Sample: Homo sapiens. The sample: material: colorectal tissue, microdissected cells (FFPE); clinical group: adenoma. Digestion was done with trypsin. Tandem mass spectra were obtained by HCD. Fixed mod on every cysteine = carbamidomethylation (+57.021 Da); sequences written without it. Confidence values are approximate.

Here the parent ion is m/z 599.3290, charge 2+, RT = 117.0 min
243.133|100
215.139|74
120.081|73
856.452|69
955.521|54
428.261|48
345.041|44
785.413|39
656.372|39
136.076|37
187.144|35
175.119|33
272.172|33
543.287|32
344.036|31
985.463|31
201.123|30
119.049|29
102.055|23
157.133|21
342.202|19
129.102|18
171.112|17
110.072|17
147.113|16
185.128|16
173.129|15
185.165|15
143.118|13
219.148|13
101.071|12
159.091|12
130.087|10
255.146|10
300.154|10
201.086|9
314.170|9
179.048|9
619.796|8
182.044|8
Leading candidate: LEVAELN[Deamidated]GVPR
How sure: 0.99
Modified residues: deamidation on N7 | Theoretical neutral mass: 1196.6401 Da | Share of listed intensity explained: 56% | Cleavages seen: 8 of 10 | Protein: Plakophilin-2 (PKP2, Q99959) | Order not shown by the fragments: L1-E2, G8-V9
Explained peaks: 102.055 (imm E) | 143.118 (internal VA-CO) | 171.112 (internal VA) | 175.119 (y1) | 201.086 (internal AE) | 215.139 (a2) | 243.133 (b2) | 255.146 (y2-NH3) | 272.172 (y2) | 300.154 (internal EVA) | 314.170 (internal AEL) | 342.202 (b3) | 428.261 (y4) | 543.287 (y5) | 656.372 (y6) | 785.413 (y7) | 856.452 (y8) | 955.521 (y9)